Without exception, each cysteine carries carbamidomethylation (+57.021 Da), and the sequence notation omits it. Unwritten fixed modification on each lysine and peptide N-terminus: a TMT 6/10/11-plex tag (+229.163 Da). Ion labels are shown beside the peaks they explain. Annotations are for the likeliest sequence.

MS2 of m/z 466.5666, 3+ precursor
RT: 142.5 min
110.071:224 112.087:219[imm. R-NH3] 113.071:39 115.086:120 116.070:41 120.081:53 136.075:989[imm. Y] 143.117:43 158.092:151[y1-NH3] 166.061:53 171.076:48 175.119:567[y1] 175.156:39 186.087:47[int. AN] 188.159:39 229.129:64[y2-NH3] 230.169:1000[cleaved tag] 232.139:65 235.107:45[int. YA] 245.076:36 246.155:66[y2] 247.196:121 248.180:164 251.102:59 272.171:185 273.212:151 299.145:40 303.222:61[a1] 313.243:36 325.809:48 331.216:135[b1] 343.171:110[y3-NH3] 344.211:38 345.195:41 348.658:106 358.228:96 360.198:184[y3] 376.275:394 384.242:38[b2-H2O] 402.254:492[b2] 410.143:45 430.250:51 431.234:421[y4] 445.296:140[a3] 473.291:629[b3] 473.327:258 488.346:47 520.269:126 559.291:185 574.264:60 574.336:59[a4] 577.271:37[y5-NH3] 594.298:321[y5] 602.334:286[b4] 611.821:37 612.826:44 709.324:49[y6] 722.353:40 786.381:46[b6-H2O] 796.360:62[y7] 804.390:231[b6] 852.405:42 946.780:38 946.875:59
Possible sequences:
1. TAAESDYANAR (prob. 99%)
Mods: only the fixed ones; Theoretical neutral mass: 1396.6786 Da; Precursor error: -0.4 ppm; Intensity explained: 66%; Bonds covered: 10 of 10; Protein match: Cilia- and flagella-associated protein 100 (FAP100, A8I4E9); Measured neutral mass: 1396.678 Da; Order taken from the database: none

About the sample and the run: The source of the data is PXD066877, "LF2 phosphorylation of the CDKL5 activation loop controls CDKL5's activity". The sample was sourced from Chlamydomonas reinhardtii. Sample details: method: TMT 6-plex, Q Exactive Plus. Digestion was done with trypsin. Fragmentation method: HCD.